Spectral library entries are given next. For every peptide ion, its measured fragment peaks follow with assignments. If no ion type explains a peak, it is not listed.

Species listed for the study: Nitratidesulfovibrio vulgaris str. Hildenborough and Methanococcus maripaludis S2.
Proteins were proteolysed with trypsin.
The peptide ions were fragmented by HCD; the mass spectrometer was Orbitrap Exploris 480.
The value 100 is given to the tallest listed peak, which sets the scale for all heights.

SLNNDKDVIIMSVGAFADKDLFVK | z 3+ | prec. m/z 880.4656
104.053 (Intensität 21) [imm M]  120.081 (Intensität 23) [imm F]
129.103 (Intensität 20) [y1-18]  130.086 (Intensität 13) [y1-17]
147.113 (Intensität 29) [y1]  173.129 (Intensität 26) [a2]
201.123 (Intensität 12) [b2]  246.182 (Intensität 17) [y2]
393.250 (Intensität 8) [y3]  500.260 (Intensität 16) [b9^2]
506.335 (Intensität 19) [y4]  541.799 (Intensität 17) [y9^2]
544.236 (Intensität 8) [b5]  556.801 (Intensität 29) [b10^2]
577.321 (Intensität 13) [y10^2]  605.828 (Intensität 28) [y11^2]
621.365 (Intensität 9) [y5]  622.322 (Intensität 11) [b11^2]
655.365 (Intensität 14) [y12^2]  656.833 (Intensität 19) [b12-18^2]
665.838 (Intensität 12) [b12^2]  698.881 (Intensität 15) [y13^2]
706.362 (Intensität 6) [b13-18^2]  743.887 (Intensität 8) [b14^2]
749.459 (Intensität 15) [y6]  764.401 (Intensität 12) [y14^2]
787.355 (Intensität 10) [b7]  813.763 (Intensität 12) [y22^3]
820.941 (Intensität 8) [y15^2]  864.488 (Intensität 18) [y7]
874.466 (Intensität 8) [precursor-18^3]  886.428 (Intensität 46) [b8]
935.522 (Intensität 34) [y8]  982.484 (Intensität 8) [b9-17]
984.525 (Intensität 8) [y18^2]  999.513 (Intensität 100) [b9]
1048.582 (Intensität 7) [y19^2]  1067.538 (Intensität 16) [b20^2]
1082.591 (Intensität 41) [y9]  1095.571 (Intensität 7) [b10-17]
1112.596 (Intensität 50) [b10]  1124.077 (Intensität 13) [b21^2]
1153.627 (Intensität 20) [y10]  1210.650 (Intensität 90) [y11]
1220.139 (Intensität 9) [y22^2]  1243.640 (Intensität 12) [b11]
1309.717 (Intensität 15) [y12]  1312.667 (Intensität 12) [b12-18]
1330.672 (Intensität 6) [b12]  1396.751 (Intensität 25) [y13]
1527.796 (Intensität 12) [y14]
Chance of being right: 99%

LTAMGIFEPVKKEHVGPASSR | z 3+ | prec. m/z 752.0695
175.120 (Intensität 4) [y1]  187.144 (Intensität 20) [a2]
197.129 (Intensität 25) [b2-18]  215.140 (Intensität 17) [b2]
260.108 (Intensität 6) [int(AMG)]  268.166 (Intensität 46) [b3-18]
286.177 (Intensität 14) [b3]  325.226 (Intensität 5) [int(PVK)]
361.156 (Intensität 6) [int(TAMG)]  405.717 (Intensität 6) [y8^2]
446.246 (Intensität 6) [a5]  456.229 (Intensität 8) [b5-18]
474.238 (Intensität 10) [b5]  517.273 (Intensität 9) [y5]
534.281 (Intensität 7) [y10^2]  559.332 (Intensität 7) [a6]
569.310 (Intensität 6) [b6-18]  574.296 (Intensität 38) [y6]
587.317 (Intensität 9) [b6]  598.332 (Intensität 10) [y11^2]
657.018 (Intensität 15) [y18^3]  673.364 (Intensität 18) [y7]
680.697 (Intensität 23) [y19^3]  696.393 (Intensität 66) [y13^2]
714.379 (Intensität 17) [b13-17^2]  734.391 (Intensität 4) [b7]
746.074 (Intensität 6) [precursor-18^3]  760.916 (Intensität 19) [y14^2]
791.429 (Intensität 4) [b14^2]  810.430 (Intensität 12) [y8]
834.449 (Intensität 81) [y15^2]  890.992 (Intensität 23) [y16^2]
919.503 (Intensität 100) [y17^2]  939.461 (Intensität 13) [y9]
985.022 (Intensität 41) [y18^2]  1020.544 (Intensität 52) [y19^2]
1067.564 (Intensität 12) [y10]  1071.069 (Intensität 12) [y20^2]
1071.566 (Intensität 18) [y20^2 iso1]  1195.665 (Intensität 5) [y11]
1391.778 (Intensität 9) [y13]
Chance of being right: 90%

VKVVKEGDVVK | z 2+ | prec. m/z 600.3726
129.102 (Intensität 100) [y1-18]  130.087 (Intensität 10) [y1-17]
147.113 (Intensität 27) [y1]  171.150 (Intensität 3) [int(VV-28)]
199.146 (Intensität 3) [int(VV)]  211.145 (Intensität 3) [b2-17]
228.171 (Intensität 39) [b2]  246.182 (Intensität 10) [y2]
309.228 (Intensität 6) [b3-18]  327.240 (Intensität 28) [b3]
345.250 (Intensität 10) [y3]  387.720 (Intensität 5) [y7^2]
398.315 (Intensität 4) [a4]  426.307 (Intensität 8) [b4]
428.250 (Intensität 2) [b8^2]  437.257 (Intensität 4) [y8^2]
477.785 (Intensität 5) [b9^2]  486.790 (Intensität 22) [y9^2]
517.301 (Intensität 9) [y5]  542.326 (Intensität 3) [y10-17^2]
550.839 (Intensität 48) [y10^2]  554.409 (Intensität 5) [b5]
591.368 (Intensität 3) [precursor-18^2]  591.864 (Intensität 4) [precursor-17^2]
628.331 (Intensität 17) [y6-18]  646.342 (Intensität 23) [y6]
683.451 (Intensität 3) [b6]  756.431 (Intensität 4) [y7-18]
774.437 (Intensität 47) [y7]  855.498 (Intensität 14) [b8]
873.506 (Intensität 63) [y8]  954.565 (Intensität 24) [b9]
972.575 (Intensität 87) [y9]  1053.632 (Intensität 21) [b10]
1100.672 (Intensität 3) [y10]
Chance of being right: 99%